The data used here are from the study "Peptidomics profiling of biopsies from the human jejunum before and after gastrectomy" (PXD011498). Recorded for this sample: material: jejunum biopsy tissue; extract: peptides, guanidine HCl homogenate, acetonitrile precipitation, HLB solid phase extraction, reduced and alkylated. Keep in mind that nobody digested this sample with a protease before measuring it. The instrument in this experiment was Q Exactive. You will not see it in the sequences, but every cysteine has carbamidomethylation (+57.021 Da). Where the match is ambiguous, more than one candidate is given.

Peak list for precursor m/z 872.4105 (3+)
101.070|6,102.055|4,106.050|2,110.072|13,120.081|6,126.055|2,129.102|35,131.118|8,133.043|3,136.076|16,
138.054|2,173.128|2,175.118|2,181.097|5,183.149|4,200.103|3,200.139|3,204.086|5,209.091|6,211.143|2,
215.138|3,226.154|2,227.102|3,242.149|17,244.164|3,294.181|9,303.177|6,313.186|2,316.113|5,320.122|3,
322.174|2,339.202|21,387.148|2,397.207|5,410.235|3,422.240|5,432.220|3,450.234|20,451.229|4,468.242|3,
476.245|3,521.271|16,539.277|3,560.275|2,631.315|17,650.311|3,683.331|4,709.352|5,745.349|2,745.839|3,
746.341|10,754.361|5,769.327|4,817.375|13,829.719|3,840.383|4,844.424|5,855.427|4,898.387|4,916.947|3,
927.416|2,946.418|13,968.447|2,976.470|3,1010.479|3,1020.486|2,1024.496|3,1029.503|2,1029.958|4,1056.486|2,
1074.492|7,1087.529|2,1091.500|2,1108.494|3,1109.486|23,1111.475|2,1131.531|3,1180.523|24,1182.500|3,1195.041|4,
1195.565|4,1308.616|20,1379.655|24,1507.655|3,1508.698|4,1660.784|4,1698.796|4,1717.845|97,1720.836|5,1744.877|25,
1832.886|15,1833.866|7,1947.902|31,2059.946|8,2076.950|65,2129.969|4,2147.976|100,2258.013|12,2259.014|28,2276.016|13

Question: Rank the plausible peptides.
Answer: EPLQAEDDPLQAKAYEADAQEQR (firm, 99%)

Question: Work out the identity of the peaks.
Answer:
2147.976 → y19
1717.845 → y15
2076.950 → y18
1947.902 → y17
2259.014 → y20-NH3
1379.655 → y12
1180.523 → y10
1109.486 → y9
339.202 → int(PLQ)
1308.616 → y11
450.234 → b4-H2O
631.315 → y5
242.149 → int(LQ)
521.271 → b5-H2O
136.076 → imm(Y)
1832.886 → y16
817.375 → y7
946.418 → y8
2276.016 → y20
2258.013 → y20-H2O
746.341 → y6
2059.946 → y18-NH3
1074.492 → y19^2
303.177 → y2
209.091 → b2-H2O
101.070 → imm(Q)
754.361 → y13^2
316.113 → int(AED)
709.352 → b13-H2O^2
2129.969 → y19-H2O
183.149 → int(PL-CO)
898.387 → b8
1029.958 → y18-H2O^2
102.055 → a1
650.311 → b6-H2O
916.947 → y16^2
227.102 → b2
200.103 → int(QA)
468.242 → b4
432.220 → y3
745.839 → y13-NH3^2
539.277 → b5
200.139 → int(AK)
322.174 → b3-H2O
313.186 → int(LQA)
175.118 → y1
560.275 → y4
387.148 → int(EADA)
211.143 → int(PL)
745.349 → b14-NH3^2
1091.500 → b10-NH3